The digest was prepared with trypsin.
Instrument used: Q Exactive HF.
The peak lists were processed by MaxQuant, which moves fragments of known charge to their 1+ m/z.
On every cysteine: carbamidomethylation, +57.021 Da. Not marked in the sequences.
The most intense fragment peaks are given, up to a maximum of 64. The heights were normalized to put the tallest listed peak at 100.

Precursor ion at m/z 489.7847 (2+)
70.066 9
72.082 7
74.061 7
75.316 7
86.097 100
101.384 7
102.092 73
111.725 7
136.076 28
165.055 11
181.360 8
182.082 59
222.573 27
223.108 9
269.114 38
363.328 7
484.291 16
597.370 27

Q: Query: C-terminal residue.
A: Tyrosine (Y).

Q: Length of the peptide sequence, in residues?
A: Length: 8 residues.

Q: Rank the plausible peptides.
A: RVLDLISY
Confidence in the match: firm

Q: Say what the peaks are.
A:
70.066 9 none
72.082 7 imm V
74.061 7 none
75.316 7 none
86.097 100 imm L/I
101.384 7 none
102.092 73 none
111.725 7 none
136.076 28 imm Y
165.055 11 none
181.360 8 none
182.082 59 y(1)
222.573 27 none
223.108 9 none
269.114 38 y(2)
363.328 7 none
484.291 16 b(4)
597.370 27 b(5)

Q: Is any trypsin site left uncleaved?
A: 1: after R1.

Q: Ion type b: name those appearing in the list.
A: b4 and b5.